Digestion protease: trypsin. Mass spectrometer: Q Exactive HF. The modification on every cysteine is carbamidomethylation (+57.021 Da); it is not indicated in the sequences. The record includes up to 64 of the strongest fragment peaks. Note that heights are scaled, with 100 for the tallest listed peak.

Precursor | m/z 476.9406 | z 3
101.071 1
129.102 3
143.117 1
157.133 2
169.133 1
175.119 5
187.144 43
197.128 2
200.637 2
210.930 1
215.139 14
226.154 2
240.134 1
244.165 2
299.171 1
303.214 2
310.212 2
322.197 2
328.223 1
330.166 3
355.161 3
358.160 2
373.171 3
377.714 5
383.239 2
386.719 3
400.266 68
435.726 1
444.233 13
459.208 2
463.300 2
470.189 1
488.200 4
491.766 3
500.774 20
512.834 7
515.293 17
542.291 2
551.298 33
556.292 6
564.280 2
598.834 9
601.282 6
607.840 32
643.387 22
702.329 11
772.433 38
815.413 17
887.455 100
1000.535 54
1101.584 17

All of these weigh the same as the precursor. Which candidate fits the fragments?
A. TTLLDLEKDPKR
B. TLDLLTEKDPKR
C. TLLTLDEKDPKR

It's C: TLLTLDEKDPKR. Compare the matched b and y ions: 11 for A, 12 for B and 18 for C.

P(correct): 0.99
Fragment annotation:
y1	175.119
a2	187.144
b2-H2O	197.128
y3++	200.637
b2	215.139
internal PK	226.154
y2	303.214
b3-H2O	310.212
y5++	322.197
b3	328.223
internal TLD	330.166
internal DEK-H2O	355.161
internal LDE	358.160
internal DEK	373.171
y6-H2O++	377.714
y3-NH3	383.239
y6++	386.719
y3	400.266
y7++	444.233
internal TLDE	459.208
internal DEKD	488.200
y8-H2O++	491.766
y8++	500.774
y4	515.293
y9-H2O++	542.291
y9++	551.298
y10-H2O++	598.834
y10++	607.840
y5	643.387
y6	772.433
y7	887.455
y8	1000.535
y9	1101.584